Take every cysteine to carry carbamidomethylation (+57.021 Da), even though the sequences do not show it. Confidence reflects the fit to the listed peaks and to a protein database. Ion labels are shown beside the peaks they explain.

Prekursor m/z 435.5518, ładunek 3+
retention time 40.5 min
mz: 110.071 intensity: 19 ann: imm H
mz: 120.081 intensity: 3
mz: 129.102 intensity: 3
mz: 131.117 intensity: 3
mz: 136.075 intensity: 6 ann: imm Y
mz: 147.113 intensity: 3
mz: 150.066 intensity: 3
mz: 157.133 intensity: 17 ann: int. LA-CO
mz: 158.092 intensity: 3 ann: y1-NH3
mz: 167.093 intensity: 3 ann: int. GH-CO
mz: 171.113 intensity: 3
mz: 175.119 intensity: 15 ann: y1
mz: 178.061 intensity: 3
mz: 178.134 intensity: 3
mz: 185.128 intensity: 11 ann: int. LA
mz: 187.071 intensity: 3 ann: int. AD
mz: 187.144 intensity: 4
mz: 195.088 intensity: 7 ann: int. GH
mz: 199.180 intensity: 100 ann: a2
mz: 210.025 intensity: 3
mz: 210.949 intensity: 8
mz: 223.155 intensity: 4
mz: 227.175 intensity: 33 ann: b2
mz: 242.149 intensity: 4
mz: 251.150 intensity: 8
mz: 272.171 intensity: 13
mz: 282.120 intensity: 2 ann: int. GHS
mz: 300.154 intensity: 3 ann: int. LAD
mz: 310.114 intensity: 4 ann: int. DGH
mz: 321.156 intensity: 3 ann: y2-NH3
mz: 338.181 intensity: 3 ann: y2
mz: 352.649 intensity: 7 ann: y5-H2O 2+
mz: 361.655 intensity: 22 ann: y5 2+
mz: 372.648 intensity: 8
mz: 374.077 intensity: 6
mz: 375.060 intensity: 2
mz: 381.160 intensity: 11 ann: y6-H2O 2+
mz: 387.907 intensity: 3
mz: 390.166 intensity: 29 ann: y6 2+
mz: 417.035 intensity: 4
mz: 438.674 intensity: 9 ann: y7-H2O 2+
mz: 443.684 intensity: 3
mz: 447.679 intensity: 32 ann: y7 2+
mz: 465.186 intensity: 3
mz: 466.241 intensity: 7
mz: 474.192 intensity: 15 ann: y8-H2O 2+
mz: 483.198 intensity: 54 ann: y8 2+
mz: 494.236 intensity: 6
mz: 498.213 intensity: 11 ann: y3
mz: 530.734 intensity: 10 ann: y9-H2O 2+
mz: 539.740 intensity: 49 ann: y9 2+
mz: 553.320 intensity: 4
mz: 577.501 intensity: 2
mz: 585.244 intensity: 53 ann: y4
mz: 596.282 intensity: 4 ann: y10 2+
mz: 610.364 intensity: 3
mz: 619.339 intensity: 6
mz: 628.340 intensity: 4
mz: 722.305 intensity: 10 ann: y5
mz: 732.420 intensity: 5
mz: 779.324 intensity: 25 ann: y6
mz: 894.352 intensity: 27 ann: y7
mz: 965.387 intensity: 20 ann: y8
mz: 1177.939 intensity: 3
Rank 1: LLLADGHSCYR
Conf.: secure
Chemical formula: C56H89N17O17S
Taxon: Phaffia rhodozyma
Observed mass: 1303.634 Da
Residues whose order the peaks leave open: none

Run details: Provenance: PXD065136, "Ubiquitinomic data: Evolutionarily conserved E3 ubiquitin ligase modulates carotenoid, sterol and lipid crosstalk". Species: Phaffia rhodozyma. Sample details: strain: CBS 6938; material: cells; time: 12 h culture; extract: K-ε-GG ubiquitin remnant peptide enrichment. Peptides were generated by digestion with trypsin. These are HCD spectra acquired on Q Exactive HF-X.